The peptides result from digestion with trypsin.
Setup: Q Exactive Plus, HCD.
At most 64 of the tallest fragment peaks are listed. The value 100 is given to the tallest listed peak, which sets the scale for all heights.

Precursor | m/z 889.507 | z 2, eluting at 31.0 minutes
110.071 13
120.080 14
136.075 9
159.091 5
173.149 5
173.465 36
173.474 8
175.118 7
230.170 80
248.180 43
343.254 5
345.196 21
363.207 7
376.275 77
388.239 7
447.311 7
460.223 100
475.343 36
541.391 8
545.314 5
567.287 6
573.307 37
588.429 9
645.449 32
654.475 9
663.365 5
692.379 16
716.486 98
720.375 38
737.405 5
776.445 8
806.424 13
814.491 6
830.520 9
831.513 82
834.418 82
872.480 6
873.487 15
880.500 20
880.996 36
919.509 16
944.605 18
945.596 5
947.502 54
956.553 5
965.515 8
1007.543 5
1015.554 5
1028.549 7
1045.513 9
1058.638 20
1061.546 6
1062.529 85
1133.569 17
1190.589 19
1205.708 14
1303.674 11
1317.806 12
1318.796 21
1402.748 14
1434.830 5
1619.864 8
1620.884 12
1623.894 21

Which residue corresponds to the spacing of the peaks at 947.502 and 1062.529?
A difference of 115.027 is observed; it matches asparagine (N) with deamidation, residue mass 115.027.

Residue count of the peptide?
12 residues long.

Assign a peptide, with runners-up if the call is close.
[+229.1629]-DDLFNIN[+0.9840]AGIVK[+229.1629], high

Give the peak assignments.
mz,ion
376.275,y1
475.343,y2
588.429,y3
645.449,y4
716.486,y5
831.513,y6
944.605,y7
1058.638,y8
1205.708,y9
1318.796,y10
345.196,b1
460.223,b2
573.307,b3
720.375,b4
834.418,b5
947.502,b6
1062.529,b7
1133.569,b8
1190.589,b9
1303.674,b10
1402.748,b11
814.491,y6-NH3
545.314,a3
692.379,a4
806.424,a5
919.509,a6
880.500,p-H2O 2+
880.996,p-NH3 2+
120.080,imm. F
230.170,whole tag

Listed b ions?
b1, b2, b3, b4, b5, b6, b7, b8, b9, b10 and b11.

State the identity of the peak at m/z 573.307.
The signal at m/z 573.307 is annotated b3: the first 3 residues (DDL), charge 1+.

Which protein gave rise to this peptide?
Malate dehydrogenase (CTHT_0070260, G0SHJ7, Chaetomium thermophilum), residues 89 to 100.

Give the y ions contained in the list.
y1, y2, y3, y4, y5, y6, y7, y8, y9 and y10.